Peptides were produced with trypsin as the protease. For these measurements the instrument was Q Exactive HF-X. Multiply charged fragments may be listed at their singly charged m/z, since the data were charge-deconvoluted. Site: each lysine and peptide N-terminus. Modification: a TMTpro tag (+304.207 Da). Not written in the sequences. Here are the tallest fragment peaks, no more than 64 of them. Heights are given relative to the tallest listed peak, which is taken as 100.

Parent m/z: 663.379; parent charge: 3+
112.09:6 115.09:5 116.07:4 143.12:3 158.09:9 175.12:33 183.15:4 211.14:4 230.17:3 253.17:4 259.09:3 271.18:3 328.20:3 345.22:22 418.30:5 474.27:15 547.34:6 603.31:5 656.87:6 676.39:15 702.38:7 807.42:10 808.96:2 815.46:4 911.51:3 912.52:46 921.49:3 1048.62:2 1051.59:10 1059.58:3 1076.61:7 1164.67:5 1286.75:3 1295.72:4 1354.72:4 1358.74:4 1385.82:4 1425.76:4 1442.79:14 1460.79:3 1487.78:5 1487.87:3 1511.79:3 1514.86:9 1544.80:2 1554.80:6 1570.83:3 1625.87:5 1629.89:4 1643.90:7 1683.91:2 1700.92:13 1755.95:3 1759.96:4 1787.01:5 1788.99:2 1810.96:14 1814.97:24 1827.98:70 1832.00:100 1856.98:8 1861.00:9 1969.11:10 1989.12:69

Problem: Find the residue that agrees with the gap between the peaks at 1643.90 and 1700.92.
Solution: Spacing 57.02 -> glycine (G), residue mass 57.02.

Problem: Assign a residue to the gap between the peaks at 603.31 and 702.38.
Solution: Taking the difference yields 99.07, in agreement with valine (V), residue mass 99.07.

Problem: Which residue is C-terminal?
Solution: Arginine, i.e. R.

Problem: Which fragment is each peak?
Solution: imm. R-17 (112.09), y(1)-17 (158.09), y(1) (175.12), y(2)-17 (271.18), y(3)-17 (328.20), y(3) (345.22), b(1) (418.30), y(4) (474.27), b(2) (547.34), y(5) (603.31), y(11)^2+ (656.87), b(3) (676.39), y(6) (702.38), b(4) (807.42), y(7) (815.46), y(8) (912.52), a(6) (1048.62), y(9)-17 (1051.59), b(6)-17 (1059.58), b(6) (1076.61), y(10)-17 (1164.67), b(8) (1286.75), y(11)-17 (1295.72), b(9) (1385.82), b(10) (1514.86), y(13) (1570.83), b(11) (1643.90), b(12) (1700.92)

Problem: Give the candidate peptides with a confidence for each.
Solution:
- LEEMLRPLVEEGLR (99%)

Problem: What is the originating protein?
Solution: Delta-aminolevulinic acid dehydratase (ALAD, P13716), residues 61 to 74.

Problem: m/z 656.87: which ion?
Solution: At m/z 656.87: y(11)^2+, corresponding to the last 11 residues (MLRPLVEEGLR), charge 2+.

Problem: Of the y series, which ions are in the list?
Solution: y1, y3, y4, y5, y6, y7, y8, y11 and y13.

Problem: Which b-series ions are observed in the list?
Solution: b1, b2, b3, b4, b6, b8, b9, b10, b11 and b12.